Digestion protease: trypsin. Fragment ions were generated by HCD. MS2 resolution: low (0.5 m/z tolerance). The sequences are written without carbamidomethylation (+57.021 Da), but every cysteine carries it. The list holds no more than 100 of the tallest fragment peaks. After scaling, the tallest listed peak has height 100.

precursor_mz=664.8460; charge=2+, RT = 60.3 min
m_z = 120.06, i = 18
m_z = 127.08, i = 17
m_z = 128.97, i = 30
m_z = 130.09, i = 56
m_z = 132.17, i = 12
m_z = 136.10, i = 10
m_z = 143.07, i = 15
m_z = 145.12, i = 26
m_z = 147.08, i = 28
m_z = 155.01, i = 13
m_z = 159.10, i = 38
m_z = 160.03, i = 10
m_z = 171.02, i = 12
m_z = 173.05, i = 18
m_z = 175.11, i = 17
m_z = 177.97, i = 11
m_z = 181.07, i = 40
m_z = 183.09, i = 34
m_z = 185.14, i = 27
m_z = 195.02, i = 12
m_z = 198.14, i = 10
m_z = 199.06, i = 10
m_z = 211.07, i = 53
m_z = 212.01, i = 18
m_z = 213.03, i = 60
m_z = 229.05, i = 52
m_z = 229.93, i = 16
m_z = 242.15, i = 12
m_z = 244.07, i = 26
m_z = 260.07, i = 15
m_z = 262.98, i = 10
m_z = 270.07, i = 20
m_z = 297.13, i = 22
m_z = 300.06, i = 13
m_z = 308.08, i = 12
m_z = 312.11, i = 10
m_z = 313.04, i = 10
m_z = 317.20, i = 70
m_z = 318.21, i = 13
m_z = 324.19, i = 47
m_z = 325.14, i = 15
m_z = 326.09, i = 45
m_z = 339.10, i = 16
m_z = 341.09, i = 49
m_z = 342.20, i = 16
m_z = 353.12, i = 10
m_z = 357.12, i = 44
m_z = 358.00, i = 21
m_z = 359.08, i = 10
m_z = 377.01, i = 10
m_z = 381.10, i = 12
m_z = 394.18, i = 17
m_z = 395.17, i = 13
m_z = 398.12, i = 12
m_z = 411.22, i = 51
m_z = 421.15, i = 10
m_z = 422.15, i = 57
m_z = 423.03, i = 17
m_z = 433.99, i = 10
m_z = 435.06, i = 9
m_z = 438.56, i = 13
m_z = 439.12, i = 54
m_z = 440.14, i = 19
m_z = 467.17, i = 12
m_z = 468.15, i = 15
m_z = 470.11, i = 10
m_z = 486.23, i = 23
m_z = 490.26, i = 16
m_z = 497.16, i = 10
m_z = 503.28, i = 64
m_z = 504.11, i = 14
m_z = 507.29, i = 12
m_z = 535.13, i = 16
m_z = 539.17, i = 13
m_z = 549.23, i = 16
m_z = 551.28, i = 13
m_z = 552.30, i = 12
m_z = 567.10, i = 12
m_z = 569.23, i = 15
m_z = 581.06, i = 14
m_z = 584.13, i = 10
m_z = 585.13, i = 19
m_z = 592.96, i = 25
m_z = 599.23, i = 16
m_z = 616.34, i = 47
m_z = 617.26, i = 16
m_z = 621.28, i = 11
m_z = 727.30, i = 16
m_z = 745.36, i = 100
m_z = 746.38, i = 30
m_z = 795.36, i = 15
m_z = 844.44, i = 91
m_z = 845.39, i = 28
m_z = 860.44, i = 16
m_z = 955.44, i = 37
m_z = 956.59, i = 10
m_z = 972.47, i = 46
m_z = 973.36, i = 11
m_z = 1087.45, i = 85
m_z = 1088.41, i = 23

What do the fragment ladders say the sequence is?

A precursor at m/z 664.8460 with charge 2+ means a neutral mass of 1327.677 Da.

y series, reading in from the C-terminus, initial value water plus a proton (19.018):
y1 147.08: +128.06 = K/Q
y2 260.07: +112.99 = L/I
y3 317.20: +57.13 = G
y4 503.28: +186.08 = W
y5 616.34: +113.06 = L/I
y6 745.36: +129.02 = E
y7 844.44: +99.08 = V
y8 972.47: +128.03 = K/Q
y9 1087.45: +114.98 = D
Going from the last y ion to the whole peptide (MH+): 241.23 = a gap (could be K/Q + L/I, in either order)

b ladder, starting at 1.007 for a proton, read from the N-terminus:
b2 145.12: +144.11 = a gap (could be G + S, in either order)
b4 357.12: +212.00 = a gap (could be D + P, or L/I + V, in either order)
b6 584.13: +227.01 = a gap (could be A + R, or K/Q + V, or L/I + N, in either order)

The complement of y 1087.45 lies 97.12 from b 145.12: P

Partial sequence: <gap 144.11>PD(K/Q)VELWGL(K/Q). Leu and Ile weigh the same, so both are written L.

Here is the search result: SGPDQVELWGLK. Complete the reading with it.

144.11: SG, 144.053 by calculation
The peptide's calculated mass is 1327.677 Da.

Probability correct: 0.99
Matched peaks: 127.08 -> b2-H2O, 128.97 -> y1-H2O, 130.09 -> y1-NH3, 145.12 -> b2, 147.08 -> y1, 159.10 -> immonium W, 242.15 -> b3 or y2-H2O, 260.07 -> y2, 317.20 -> y3, 339.10 -> b4-H2O, 357.12 -> b4, 467.17 -> b5-H2O, 468.15 -> b5-NH3, 486.23 -> y4-NH3, 503.28 -> y4, 504.11 -> y4 isotope, 584.13 -> b6, 592.96 -> y10(2+), 616.34 -> y5, 617.26 -> y5 isotope, 621.28 -> y11(2+), 745.36 -> y6, 746.38 -> y6 isotope, 844.44 -> y7, 845.39 -> y7 isotope, 972.47 -> y8, 973.36 -> y8 isotope, 1087.45 -> y9, 1088.41 -> y9 isotope